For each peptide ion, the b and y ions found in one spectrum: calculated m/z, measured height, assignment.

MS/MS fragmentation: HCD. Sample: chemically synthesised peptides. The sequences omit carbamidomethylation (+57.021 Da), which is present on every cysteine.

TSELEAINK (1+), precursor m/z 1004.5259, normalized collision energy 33
  147.113 ... 14 [y1]
  189.087 ... 13 [b2]
  261.156 ... 88 [y2]
  318.130 ... 71 [b3]
  374.240 ... 56 [y3]
  431.214 ... 45 [b4]
  445.277 ... 81 [y4]
  560.256 ... 48 [b5]
  574.320 ... 32 [y5]
  631.293 ... 100 [b6]
  687.404 ... 23 [y6]
  744.377 ... 25 [b7]
  816.446 ... 7 [y7]
  903.478 ... 5 [y8]

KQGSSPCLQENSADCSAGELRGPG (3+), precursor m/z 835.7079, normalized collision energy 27
  173.092 ... 11 [y2]
  230.114 ... 15 [y3]
  373.169 ... 4 [b7^2+]
  386.215 ... 27 [y4]
  401.214 ... 5 [b4]
  429.711 ... 8 [b8^2+]
  488.246 ... 32 [b5]
  493.740 ... 11 [b9^2+]
  499.299 ... 36 [y5]
  502.235 ... 11 [y10^2+]
  559.748 ... 4 [y11^2+]
  615.283 ... 9 [b11^2+]
  628.341 ... 15 [y6]
  638.783 ... 4 [y13^2+]
  658.799 ... 19 [b12^2+]
  685.363 ... 100 [y7]
  694.317 ... 7 [b13^2+]
  695.804 ... 4 [y14^2+]
  745.330 ... 24 [b7]
  751.831 ... 24 [b14^2+]
  756.400 ... 57 [y8]
  824.355 ... 12 [y16^2+]
  831.846 ... 5 [b15^2+]
  843.432 ... 73 [y9]
  858.414 ... 38 [b8]
  910.881 ... 4 [b17^2+]
  986.472 ... 22 [b9]
  1003.463 ... 36 [y10]
  1009.439 ... 18 [y19^2+]
  1115.515 ... 14 [b10]
  1118.490 ... 46 [y11]
  1138.505 ... 16 [b21^2+]
  1167.016 ... 4 [b22^2+]
  1189.527 ... 23 [y12]
  1229.558 ... 7 [b11]
  1276.559 ... 14 [y13]
  1387.627 ... 5 [b13]
  1390.602 ... 9 [y14]

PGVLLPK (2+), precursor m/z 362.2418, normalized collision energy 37
  147.113 ... 42 [y1]
  155.081 ... 61 [b2]
  244.166 ... 98 [y2]
  254.150 ... 100 [b3]
  357.250 ... 8 [y3]
  367.234 ... 31 [b4]
  470.334 ... 2 [y4]
  480.318 ... 3 [b5]
  626.424 ... 4 [y6]

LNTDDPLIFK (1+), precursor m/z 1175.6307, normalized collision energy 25
  294.181 ... 5 [y2]
  407.265 ... 6 [y3]
  520.349 ... 1 [y4]
  559.236 ... 8 [b5]
  617.402 ... 100 [y5]
  656.289 ... 4 [b6]
  732.429 ... 12 [y6]
  769.373 ... 24 [b7]
  847.456 ... 2 [y7]
  882.457 ... 28 [b8]
  948.504 ... 3 [y8]
  1029.525 ... 10 [b9]

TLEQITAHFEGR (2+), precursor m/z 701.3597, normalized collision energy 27
  175.119 ... 20 [y1]
  215.139 ... 100 [b2]
  232.140 ... 20 [y2]
  344.182 ... 20 [b3]
  361.183 ... 7 [y3]
  472.240 ... 33 [b4]
  508.251 ... 20 [y4]
  529.773 ... 20 [y9^2+]
  585.793 ... 13 [b10^2+]
  594.294 ... 73 [y10^2+]
  645.310 ... 47 [y5]
  650.836 ... 13 [y11^2+]
  716.347 ... 40 [y6]
  817.395 ... 93 [y7]
  930.479 ... 40 [y8]
  1041.536 ... 7 [b9]
  1058.538 ... 27 [y9]
  1170.579 ... 13 [b10]

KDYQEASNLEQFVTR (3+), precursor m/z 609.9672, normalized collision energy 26
  175.119 ... 7 [y1]
  244.129 ... 2 [b2]
  261.655 ... 2 [y4^2+]
  276.167 ... 24 [y2]
  325.685 ... 5 [y5^2+]
  332.650 ... 4 [b5^2+]
  368.169 ... 6 [b6^2+]
  375.235 ... 31 [y3]
  390.206 ... 2 [y6^2+]
  407.193 ... 2 [b3]
  411.685 ... 5 [b7^2+]
  446.748 ... 4 [y7^2+]
  468.707 ... 6 [b8^2+]
  522.303 ... 59 [y4]
  525.249 ... 25 [b9^2+]
  535.251 ... 7 [b4]
  589.770 ... 6 [b10^2+]
  650.362 ... 100 [y5]
  653.799 ... 3 [b11^2+]
  664.294 ... 18 [b5]
  727.333 ... 4 [b12^2+]
  735.331 ... 20 [b6]
  779.405 ... 73 [y6]
  822.363 ... 15 [b7]
  892.489 ... 13 [y7]
  936.406 ... 58 [b8]
  1006.532 ... 6 [y8]
  1049.490 ... 20 [b9]
  1093.564 ... 4 [y9]
  1178.532 ... 9 [b10]
  1306.591 ... 2 [b11]

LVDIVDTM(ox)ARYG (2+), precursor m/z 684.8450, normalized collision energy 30
  213.160 ... 39 [b2]
  239.103 ... 4 [y2]
  328.187 ... 100 [b3]
  395.204 ... 6 [y3]
  441.271 ... 18 [b4]
  464.713 ... 2 [y8^2+]
  466.241 ... 8 [y4]
  540.339 ... 3 [b5]
  613.276 ... 7 [y5]
  714.324 ... 18 [y6]
  829.351 ... 53 [y7]
  928.419 ... 61 [y8]
  1041.503 ... 14 [y9]
  1130.587 ... 3 [b10]
  1156.530 ... 49 [y10]
  1255.599 ... 7 [y11]

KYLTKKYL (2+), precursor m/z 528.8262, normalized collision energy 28
  292.166 ... 24 [b2]
  295.165 ... 56 [y2]
  381.747 ... 11 [b6^2+]
  405.250 ... 16 [b3]
  423.260 ... 29 [y3]
  463.279 ... 91 [b7^2+]
  464.779 ... 29 [y7^2+]
  506.297 ... 20 [b4]
  551.355 ... 22 [y4]
  634.392 ... 78 [b5]
  652.403 ... 42 [y5]
  762.487 ... 44 [b6]
  765.487 ... 91 [y6]
  925.551 ... 4 [b7]
  928.550 ... 100 [y7]